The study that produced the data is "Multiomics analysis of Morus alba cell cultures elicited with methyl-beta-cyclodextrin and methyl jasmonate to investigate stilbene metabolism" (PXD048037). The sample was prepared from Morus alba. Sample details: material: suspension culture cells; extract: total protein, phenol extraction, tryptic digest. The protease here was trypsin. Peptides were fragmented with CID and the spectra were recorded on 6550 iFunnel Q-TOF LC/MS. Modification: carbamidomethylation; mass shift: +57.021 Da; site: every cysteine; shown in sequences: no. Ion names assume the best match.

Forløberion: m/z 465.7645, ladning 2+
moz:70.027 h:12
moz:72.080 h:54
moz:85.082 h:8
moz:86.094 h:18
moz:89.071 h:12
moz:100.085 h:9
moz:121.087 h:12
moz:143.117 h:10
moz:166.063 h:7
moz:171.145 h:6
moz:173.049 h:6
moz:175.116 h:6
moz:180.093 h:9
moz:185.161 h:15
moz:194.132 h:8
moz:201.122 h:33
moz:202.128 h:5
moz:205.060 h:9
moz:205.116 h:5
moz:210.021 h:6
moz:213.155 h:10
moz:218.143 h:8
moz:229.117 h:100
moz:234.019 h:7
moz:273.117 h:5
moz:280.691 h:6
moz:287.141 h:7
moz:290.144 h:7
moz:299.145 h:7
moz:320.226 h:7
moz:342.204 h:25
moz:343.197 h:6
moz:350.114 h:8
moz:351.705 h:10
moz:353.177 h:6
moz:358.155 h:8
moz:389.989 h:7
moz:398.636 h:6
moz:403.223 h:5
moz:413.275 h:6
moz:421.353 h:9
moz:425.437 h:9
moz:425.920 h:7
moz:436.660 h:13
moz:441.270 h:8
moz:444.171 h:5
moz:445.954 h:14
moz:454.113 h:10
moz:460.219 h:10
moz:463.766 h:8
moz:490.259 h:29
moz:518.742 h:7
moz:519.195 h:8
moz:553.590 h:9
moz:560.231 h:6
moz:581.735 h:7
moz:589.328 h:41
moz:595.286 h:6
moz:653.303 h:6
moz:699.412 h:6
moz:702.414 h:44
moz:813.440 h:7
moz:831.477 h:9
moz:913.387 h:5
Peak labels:
  229.117 b2
  72.080 V immonium
  702.414 y6
  589.328 y5
  201.122 a2
  490.259 y4
  342.204 b3
  86.094 L/I immonium
  351.705 y6++
  441.270 b4
  813.440 y7-H2O
  290.144 y2
  175.116 y1
  343.197 y6-NH3++
  413.275 a4
  273.117 y2-NH3
  403.223 y3
  202.128 a2 M+1
Putative peptide: VEIVSIDR - 99%
Modifications: none | Elemental formula: C40H71N11O14 | Theoretical neutral mass: 929.5182 Da | Intensity explained: 52% | Observed mass: 929.514 Da